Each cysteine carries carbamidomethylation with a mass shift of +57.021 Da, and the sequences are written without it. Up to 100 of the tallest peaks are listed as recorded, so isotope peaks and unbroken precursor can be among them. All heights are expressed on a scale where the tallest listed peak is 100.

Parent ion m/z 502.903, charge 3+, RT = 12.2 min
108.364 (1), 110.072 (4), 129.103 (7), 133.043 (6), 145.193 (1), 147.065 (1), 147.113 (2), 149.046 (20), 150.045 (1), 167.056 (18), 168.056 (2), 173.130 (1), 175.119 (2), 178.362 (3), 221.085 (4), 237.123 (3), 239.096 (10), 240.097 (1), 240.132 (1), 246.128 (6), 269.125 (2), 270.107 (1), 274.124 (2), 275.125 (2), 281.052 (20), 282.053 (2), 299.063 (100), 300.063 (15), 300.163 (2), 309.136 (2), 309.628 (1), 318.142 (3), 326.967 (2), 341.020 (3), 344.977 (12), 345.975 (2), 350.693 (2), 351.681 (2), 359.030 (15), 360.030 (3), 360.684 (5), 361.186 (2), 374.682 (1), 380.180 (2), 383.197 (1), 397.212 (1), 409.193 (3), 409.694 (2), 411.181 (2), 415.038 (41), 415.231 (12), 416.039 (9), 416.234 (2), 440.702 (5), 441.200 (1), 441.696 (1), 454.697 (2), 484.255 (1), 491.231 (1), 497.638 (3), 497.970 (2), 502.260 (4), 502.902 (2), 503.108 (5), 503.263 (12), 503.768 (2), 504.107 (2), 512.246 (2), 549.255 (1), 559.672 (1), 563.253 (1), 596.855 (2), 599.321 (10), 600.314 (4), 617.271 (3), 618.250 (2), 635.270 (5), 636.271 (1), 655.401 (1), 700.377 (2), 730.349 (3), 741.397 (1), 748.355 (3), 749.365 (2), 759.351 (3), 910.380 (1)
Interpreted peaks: 147.113 y(1) +K; 415.231 y(4) +PGN; 599.321 y(6) +PS; 300.163 y(6)²⁺; 759.351 y(7) +C; 380.180 y(7)²⁺; 274.124 b(2) +CL; 411.181 b(3) +H; 635.270 b(5) +HS; 318.142 b(5)²⁺; 748.355 b(6) +I; 374.682 b(6)²⁺; 454.697 b(7)²⁺ +C; 129.103 y(1)-H2O; 484.255 y(5)-H2O; 617.271 b(5)-H2O; 309.136 b(5)-H2O²⁺; 730.349 b(6)-H2O; 133.043 a(1); 246.128 a(2); 502.902 p³⁺; 110.072 immonium H; 416.234 y(4) isotope; 636.271 b(5) isotope; 749.365 b(6) isotope
Peptide call: CLHHSICPSPGNK - almost certain
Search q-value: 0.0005
Source protein: A-kinase anchor protein 4 (AKAP4, Q5JQC9)
Order taken from the database: C1-L2, H4-S5, P8-S9, P10-N12

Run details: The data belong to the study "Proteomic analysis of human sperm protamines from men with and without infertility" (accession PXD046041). The analysed material came from Homo sapiens. Protein digestion was performed with trypsin. The mass spectrometer used for acquisition was Orbitrap Fusion Lumos.